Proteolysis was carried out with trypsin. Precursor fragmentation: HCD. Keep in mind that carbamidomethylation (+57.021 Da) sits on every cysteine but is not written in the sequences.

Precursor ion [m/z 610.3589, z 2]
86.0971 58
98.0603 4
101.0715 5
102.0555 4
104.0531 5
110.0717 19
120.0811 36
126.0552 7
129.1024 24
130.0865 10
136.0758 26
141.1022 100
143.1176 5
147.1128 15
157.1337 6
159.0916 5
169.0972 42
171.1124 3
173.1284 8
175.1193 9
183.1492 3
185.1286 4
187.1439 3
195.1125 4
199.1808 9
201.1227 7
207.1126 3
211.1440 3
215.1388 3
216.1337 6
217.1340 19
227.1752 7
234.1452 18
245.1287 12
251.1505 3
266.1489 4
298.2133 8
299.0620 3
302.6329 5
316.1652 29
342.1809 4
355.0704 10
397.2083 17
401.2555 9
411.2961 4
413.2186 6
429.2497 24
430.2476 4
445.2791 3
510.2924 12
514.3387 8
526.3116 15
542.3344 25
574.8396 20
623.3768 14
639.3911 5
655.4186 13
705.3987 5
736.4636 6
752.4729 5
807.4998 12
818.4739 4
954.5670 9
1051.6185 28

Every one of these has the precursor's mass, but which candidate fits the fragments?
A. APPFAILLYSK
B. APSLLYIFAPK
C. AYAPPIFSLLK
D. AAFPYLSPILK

A, sequence APPFAILLYSK. How many b and y ions match? 14 for A, 5 for B, 2 for C and 2 for D.

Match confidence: 99%
What each peak is: a2 (141.1022); imm. L/I (86.0971); b2 (169.0972); imm. F (120.0811); internal PFA (316.1652); y9 (1051.6185); imm. Y (136.0758); internal PFAIL (542.3344); internal PFAI (429.2497); y1-H2O (129.1024); y10²⁺ (574.8396); internal PF-CO (217.1340); y2 (234.1452); y3 (397.2083); y9²⁺ (526.3116); y1 (147.1128); y5 (623.3768); internal PFAILL (655.4186); y4 (510.2924); y7 (807.4998); internal PF (245.1287); y1-NH3 (130.0865); internal IL-CO (199.1808); y8 (954.5670); internal AIL (298.2133); internal IL (227.1752); y6 (736.4636); b4 (413.2186); y2-H2O (216.1337); internal AI-CO (157.1337); internal PPFAIL (639.3911); internal AI (185.1286); b3 (266.1489); internal PP (195.1125); internal AILL (411.2961); internal PPF (342.1809); internal FAIL (445.2791)